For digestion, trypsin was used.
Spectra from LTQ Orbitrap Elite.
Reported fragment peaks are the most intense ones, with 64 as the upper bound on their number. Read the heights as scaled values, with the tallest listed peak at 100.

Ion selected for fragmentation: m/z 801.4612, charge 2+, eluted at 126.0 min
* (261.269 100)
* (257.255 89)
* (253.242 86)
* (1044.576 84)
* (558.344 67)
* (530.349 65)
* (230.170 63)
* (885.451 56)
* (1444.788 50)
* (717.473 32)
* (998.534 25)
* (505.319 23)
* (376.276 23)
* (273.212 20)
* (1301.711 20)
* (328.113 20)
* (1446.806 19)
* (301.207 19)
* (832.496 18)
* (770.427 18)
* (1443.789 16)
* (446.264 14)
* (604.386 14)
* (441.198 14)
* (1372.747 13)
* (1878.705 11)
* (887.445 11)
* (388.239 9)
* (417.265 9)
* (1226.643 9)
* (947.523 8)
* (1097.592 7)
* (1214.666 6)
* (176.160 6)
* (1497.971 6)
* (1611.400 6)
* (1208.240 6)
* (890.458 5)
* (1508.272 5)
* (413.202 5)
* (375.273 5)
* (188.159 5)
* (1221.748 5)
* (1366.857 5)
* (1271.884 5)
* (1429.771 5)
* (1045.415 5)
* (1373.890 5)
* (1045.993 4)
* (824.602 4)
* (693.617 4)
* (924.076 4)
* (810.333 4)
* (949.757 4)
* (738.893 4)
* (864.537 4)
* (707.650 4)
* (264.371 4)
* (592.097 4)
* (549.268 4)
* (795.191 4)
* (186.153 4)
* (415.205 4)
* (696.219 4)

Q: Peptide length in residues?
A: Length: 11 residues.

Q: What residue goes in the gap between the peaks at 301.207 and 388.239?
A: Here the gap is 87.032, a match for serine (S) with its residue mass of 87.032.

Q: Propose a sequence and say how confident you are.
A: [TMT6plex]-ASGIPDDLVEK[TMT6plex], firm, 99%

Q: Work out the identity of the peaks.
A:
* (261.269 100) [none]
* (257.255 89) [none]
* (253.242 86) [none]
* (1044.576 84) [y7]
* (558.344 67) [b4]
* (530.349 65) [a4]
* (230.170 63) [cleaved tag]
* (885.451 56) [b7]
* (1444.788 50) [none]
* (717.473 32) [y4]
* (998.534 25) [b8]
* (505.319 23) [y2]
* (376.276 23) [y1]
* (273.212 20) [a1]
* (1301.711 20) [y10]
* (328.113 20) [internal PDD]
* (1446.806 19) [none]
* (301.207 19) [b1]
* (832.496 18) [y5]
* (770.427 18) [b6]
* (1443.789 16) [none]
* (446.264 14) [none]
* (604.386 14) [y3]
* (441.198 14) [internal IPDD]
* (1372.747 13) [none]
* (1878.705 11) [none]
* (887.445 11) [none]
* (388.239 9) [b2]
* (417.265 9) [a3]
* (1226.643 9) [b10]
* (947.523 8) [y6]
* (1097.592 7) [b9]
* (1214.666 6) [none]
* (176.160 6) [none]
* (1497.971 6) [none]
* (1611.400 6) [none]
* (1208.240 6) [none]
* (890.458 5) [none]
* (1508.272 5) [none]
* (413.202 5) [none]
* (375.273 5) [none]
* (188.159 5) [none]
* (1221.748 5) [none]
* (1366.857 5) [none]
* (1271.884 5) [none]
* (1429.771 5) [none]
* (1045.415 5) [none]
* (1373.890 5) [none]
* (1045.993 4) [none]
* (824.602 4) [none]
* (693.617 4) [none]
* (924.076 4) [none]
* (810.333 4) [none]
* (949.757 4) [none]
* (738.893 4) [none]
* (864.537 4) [none]
* (707.650 4) [none]
* (264.371 4) [none]
* (592.097 4) [none]
* (549.268 4) [none]
* (795.191 4) [none]
* (186.153 4) [none]
* (415.205 4) [none]
* (696.219 4) [none]